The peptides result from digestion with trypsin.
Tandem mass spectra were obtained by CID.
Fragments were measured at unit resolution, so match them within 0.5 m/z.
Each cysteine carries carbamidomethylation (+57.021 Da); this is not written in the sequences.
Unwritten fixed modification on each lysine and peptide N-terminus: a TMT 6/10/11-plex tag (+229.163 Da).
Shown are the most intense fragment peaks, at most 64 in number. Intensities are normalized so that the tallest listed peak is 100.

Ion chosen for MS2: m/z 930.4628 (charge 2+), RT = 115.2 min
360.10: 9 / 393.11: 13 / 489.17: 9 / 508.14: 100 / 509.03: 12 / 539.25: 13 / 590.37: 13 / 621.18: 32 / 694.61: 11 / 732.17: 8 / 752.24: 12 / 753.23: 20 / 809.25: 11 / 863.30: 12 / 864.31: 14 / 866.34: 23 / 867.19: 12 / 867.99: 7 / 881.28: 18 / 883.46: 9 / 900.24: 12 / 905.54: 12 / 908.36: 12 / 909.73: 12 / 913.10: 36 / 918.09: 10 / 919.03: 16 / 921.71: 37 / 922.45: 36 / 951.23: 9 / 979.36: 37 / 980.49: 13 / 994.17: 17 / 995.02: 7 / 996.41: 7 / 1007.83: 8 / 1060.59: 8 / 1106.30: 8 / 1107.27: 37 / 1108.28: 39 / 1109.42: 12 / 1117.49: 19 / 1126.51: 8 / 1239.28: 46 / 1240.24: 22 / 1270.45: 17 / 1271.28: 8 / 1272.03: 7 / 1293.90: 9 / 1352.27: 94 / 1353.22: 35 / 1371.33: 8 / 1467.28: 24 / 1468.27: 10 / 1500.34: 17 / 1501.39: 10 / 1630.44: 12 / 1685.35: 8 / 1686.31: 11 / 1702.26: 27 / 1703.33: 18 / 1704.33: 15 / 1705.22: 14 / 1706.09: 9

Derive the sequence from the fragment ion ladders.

In neutral form, the 2+ precursor at m/z 930.4628 has a mass of 1858.911 Da.

y ions, from the C-terminus, starting at water plus a proton (19.018):
y? 360.10: +341.08 = residues left unassigned
y? 489.17: +129.07 = E
y? 753.23: +264.06 = a mass that would fit T + Y
y? 881.28: +128.05 = Q
y? 994.17: +112.89 = L/I
y? 1108.28: +114.11 = N
y? 1239.28: +131.00 = M
y? 1352.27: +112.99 = L/I
y? 1467.28: +115.01 = D
Remaining mass between the last y ion and MH+: 392.64 = Y with the terminal +229.16

The b ions, taken from the N-terminus, build up from a proton (1.007):
b1 393.11: +392.10 = Y with the terminal +229.16
b2 508.14: +115.03 = D
b3 621.18: +113.04 = L/I
b4 752.24: +131.06 = M
b5 866.34: +114.10 = N
b6 979.36: +113.02 = L/I
b7 1107.27: +127.91 = Q
b8 1270.45: +163.18 = Y
b9 1371.33: +100.88 = T
b10 1500.34: +129.01 = E
b12 1685.35: +185.01 = a mass that would fit A + N, or G + Q
Taking water and the last b ion from MH+ leaves 156.56 = R

Result: YDLMNLQYTE<185.01>R, incomplete where a mass is shown. Leu and Ile weigh the same, so both are written L.

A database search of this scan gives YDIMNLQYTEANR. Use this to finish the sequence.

- AN: calculated 185.080, observed 185.01
Whole peptide: calculated 1858.909 Da, measured 1858.911.

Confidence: 99%
Peak assignments: 360.10 [y3] | 489.17 [y4] | 753.23 [y6] | 881.28 [y7] | 994.17 [y8] | 1108.28 [y9] | 1239.28 [y10] | 1352.27 [y11] | 1467.28 [y12] | 393.11 [b1] | 508.14 [b2] | 621.18 [b3] | 752.24 [b4] | 866.34 [b5] | 979.36 [b6] | 1107.27 [b7] | 1270.45 [b8] | 1371.33 [b9] | 1500.34 [b10] | 1685.35 [b12] | 921.71 [precursor-18^2+] | 922.45 [precursor-17^2+] | 509.03 [b2 M+1] | 867.19 [b5 M+1] | 980.49 [b6 M+1] | 995.02 [y8 M+1] | 1109.42 [y9 M+1] | 1240.24 [y10 M+1] | 1271.28 [b8 M+1] | 1353.22 [y11 M+1] | 1468.27 [y12 M+1] | 1501.39 [b10 M+1]